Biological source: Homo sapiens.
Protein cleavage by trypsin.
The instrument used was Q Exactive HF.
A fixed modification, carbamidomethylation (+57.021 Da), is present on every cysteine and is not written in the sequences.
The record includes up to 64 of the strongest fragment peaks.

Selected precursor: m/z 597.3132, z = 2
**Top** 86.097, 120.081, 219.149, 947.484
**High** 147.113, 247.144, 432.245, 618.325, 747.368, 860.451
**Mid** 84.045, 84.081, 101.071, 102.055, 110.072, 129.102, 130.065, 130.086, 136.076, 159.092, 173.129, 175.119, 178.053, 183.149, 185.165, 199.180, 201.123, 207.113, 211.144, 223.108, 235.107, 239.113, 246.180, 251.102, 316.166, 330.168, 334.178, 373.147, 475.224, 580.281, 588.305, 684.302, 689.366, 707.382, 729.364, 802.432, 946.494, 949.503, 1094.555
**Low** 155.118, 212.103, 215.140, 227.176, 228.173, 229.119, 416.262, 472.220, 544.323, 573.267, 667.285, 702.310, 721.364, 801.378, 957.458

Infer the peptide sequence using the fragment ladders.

With m/z 597.3132 and charge 2+, the precursor has a neutral mass of 1192.612 Da.

The y ions, taken from the C-terminus, build up from water plus a proton (19.018):
y1 147.113: +128.095 = K
y2 246.180: +99.067 = V
y(n) 432.245: +186.065 = maybe W, or A + D, or E + G; order not shown
y(n) 618.325: +186.080 = W
y(n) 747.368: +129.043 = a mass that would fit E
y(n) 860.451: +113.083 = L/I
y(n) 947.484: +87.033 = S
y(n) 1094.555: +147.071 = F
What remains between the final y ion and the whole peptide (MH+)? 99.06 = V

b series, reading in from the N-terminus, initial value a proton (1.007):
b2 247.144: +246.137 = maybe F + V; order not shown
b3 334.178: +87.034 = S

These singly charged ions give only part of the sequence: VFSL<gap 129.043>W<gap 186.065>VK. L = Leu or Ile.

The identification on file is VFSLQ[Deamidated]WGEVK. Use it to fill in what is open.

129.043 = Q[Deamidated] (calculated 129.043)
186.065 = GE (calculated 186.064)
The peptide's calculated mass is 1192.613 Da.

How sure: very strong
Identified fragments:
147.113  y_1
246.180  y_2
432.245  y_4
618.325  y_5
747.368  y_6
860.451  y_7
947.484  y_8
1094.555  y_9
247.144  b_2
334.178  b_3
129.102  y_1-H2O
130.086  y_1-NH3
228.173  y_2-H2O
729.364  y_6-H2O
316.166  b_3-H2O
219.149  a_2
588.305  precursor-H2O^2
173.129  SL-CO internal
201.123  SL internal
207.113  FS-CO internal
229.119  EV internal
235.107  FS internal
330.168  SLQ[Deamidated] internal
472.220  WGEV internal
84.045  imm E-H2O
84.081  imm K-NH3
86.097  imm L/I
102.055  imm E
120.081  imm F
159.092  imm W